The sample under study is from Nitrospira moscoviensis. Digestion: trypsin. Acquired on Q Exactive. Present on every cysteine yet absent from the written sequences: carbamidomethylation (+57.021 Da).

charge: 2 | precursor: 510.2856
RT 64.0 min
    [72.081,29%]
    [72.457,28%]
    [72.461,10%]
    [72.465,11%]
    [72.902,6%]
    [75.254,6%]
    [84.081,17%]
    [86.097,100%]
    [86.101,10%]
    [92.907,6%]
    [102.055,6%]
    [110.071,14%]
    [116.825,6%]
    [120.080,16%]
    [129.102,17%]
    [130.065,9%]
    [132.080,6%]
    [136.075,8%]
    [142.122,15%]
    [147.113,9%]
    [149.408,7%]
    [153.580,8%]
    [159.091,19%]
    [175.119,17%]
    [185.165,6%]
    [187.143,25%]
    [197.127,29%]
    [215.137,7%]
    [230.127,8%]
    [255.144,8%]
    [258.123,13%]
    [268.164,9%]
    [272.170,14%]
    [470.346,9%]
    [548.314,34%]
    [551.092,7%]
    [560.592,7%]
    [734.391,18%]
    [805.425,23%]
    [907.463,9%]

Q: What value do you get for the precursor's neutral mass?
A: 1018.557 Da, found by subtracting 1.00728 from the m/z and multiplying the difference by 2.

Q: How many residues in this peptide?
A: Residues: 8.

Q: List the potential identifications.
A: LTAWYLPR (confident, 99%)

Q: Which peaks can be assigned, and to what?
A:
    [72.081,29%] none
    [72.457,28%] none
    [72.461,10%] none
    [72.465,11%] none
    [72.902,6%] none
    [75.254,6%] none
    [84.081,17%] none
    [86.097,100%] Imm-L/I
    [86.101,10%] none
    [92.907,6%] none
    [102.055,6%] none
    [110.071,14%] none
    [116.825,6%] none
    [120.080,16%] none
    [129.102,17%] none
    [130.065,9%] none
    [132.080,6%] none
    [136.075,8%] Imm-Y
    [142.122,15%] none
    [147.113,9%] none
    [149.408,7%] none
    [153.580,8%] none
    [159.091,19%] Imm-W
    [175.119,17%] y1+
    [185.165,6%] none
    [187.143,25%] a2+
    [197.127,29%] b2-H2O+
    [215.137,7%] b2+
    [230.127,8%] internal AW-CO
    [255.144,8%] y2-NH3+
    [258.123,13%] internal AW
    [268.164,9%] b3-H2O+
    [272.170,14%] y2+
    [470.346,9%] none
    [548.314,34%] y4+
    [551.092,7%] none
    [560.592,7%] none
    [734.391,18%] y5+
    [805.425,23%] y6+
    [907.463,9%] none

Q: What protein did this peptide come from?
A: Outer membrane protein beta-barrel domain-containing protein (NITMOv2_0209, A0A0K2G6S3), residues 80 to 87.

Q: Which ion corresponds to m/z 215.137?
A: The peak at m/z 215.137 is assigned to b2+, which represents the first 2 residues (LT), charge 1+.

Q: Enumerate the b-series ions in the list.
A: b2.